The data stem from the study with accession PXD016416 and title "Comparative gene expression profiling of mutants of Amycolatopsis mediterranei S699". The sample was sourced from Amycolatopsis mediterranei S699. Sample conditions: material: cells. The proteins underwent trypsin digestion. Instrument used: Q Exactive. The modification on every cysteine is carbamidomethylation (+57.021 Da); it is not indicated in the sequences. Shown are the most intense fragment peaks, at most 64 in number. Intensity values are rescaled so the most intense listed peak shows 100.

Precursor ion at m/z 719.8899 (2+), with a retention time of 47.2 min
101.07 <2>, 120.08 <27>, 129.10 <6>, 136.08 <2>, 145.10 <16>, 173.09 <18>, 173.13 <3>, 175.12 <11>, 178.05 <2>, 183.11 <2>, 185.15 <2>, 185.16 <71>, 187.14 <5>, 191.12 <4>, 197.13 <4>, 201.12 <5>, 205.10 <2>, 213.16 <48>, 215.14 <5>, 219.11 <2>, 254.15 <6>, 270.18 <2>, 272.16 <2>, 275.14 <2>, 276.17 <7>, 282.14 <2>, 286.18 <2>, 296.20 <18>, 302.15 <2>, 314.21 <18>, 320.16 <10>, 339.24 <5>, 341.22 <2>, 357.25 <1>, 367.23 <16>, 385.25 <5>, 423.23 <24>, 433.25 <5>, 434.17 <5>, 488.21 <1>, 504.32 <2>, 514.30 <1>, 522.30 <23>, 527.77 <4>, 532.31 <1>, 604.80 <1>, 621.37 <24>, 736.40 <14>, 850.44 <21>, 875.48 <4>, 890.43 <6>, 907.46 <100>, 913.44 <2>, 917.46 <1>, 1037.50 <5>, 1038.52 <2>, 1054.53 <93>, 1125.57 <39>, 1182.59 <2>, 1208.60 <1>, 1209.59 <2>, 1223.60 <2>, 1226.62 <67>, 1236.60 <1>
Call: LVTAFGNDVVFTR (99%)
Precursor mass error: +2.5 ppm; Intensity explained: 92%; Backbone bonds with an ion: 11 of 12; Protein's organism: Amycolatopsis mediterranei; Observed mass: 1437.765 Da; Residues whose order the peaks leave open: L1-V2
Fragment ions:
101.07 <2> (unassigned), 120.08 <27> (immonium F), 129.10 <6> (unassigned), 136.08 <2> (unassigned), 145.10 <16> (internal TA-CO), 173.09 <18> (internal TA), 173.13 <3> (internal VT-CO), 175.12 <11> (y1), 178.05 <2> (unassigned), 183.11 <2> (internal VT-H2O), 185.15 <2> (unassigned), 185.16 <71> (a2), 187.14 <5> (unassigned), 191.12 <4> (internal AF-CO), 197.13 <4> (unassigned), 201.12 <5> (internal VT), 205.10 <2> (internal FG), 213.16 <48> (b2), 215.14 <5> (unassigned), 219.11 <2> (internal AF), 254.15 <6> (internal VTA-H2O), 270.18 <2> (unassigned), 272.16 <2> (internal VTA), 275.14 <2> (unassigned), 276.17 <7> (y2), 282.14 <2> (unassigned), 286.18 <2> (unassigned), 296.20 <18> (b3-H2O), 302.15 <2> (internal TAF-H2O), 314.21 <18> (b3), 320.16 <10> (internal TAF), 339.24 <5> (unassigned), 341.22 <2> (unassigned), 357.25 <1> (a4), 367.23 <16> (b4-H2O), 385.25 <5> (b4), 423.23 <24> (y3), 433.25 <5> (unassigned), 434.17 <5> (internal FGND), 488.21 <1> (unassigned), 504.32 <2> (unassigned), 514.30 <1> (b5-H2O), 522.30 <23> (y4), 527.77 <4> (y9(2+)), 532.31 <1> (unassigned), 604.80 <1> (y11-H2O(2+)), 621.37 <24> (y5), 736.40 <14> (y6), 850.44 <21> (y7), 875.48 <4> (unassigned), 890.43 <6> (y8-NH3), 907.46 <100> (y8), 913.44 <2> (unassigned), 917.46 <1> (b9), 1037.50 <5> (y9-NH3), 1038.52 <2> (unassigned), 1054.53 <93> (y9), 1125.57 <39> (y10), 1182.59 <2> (unassigned), 1208.60 <1> (y11-H2O), 1209.59 <2> (y11-NH3), 1223.60 <2> (unassigned), 1226.62 <67> (y11), 1236.60 <1> (unassigned)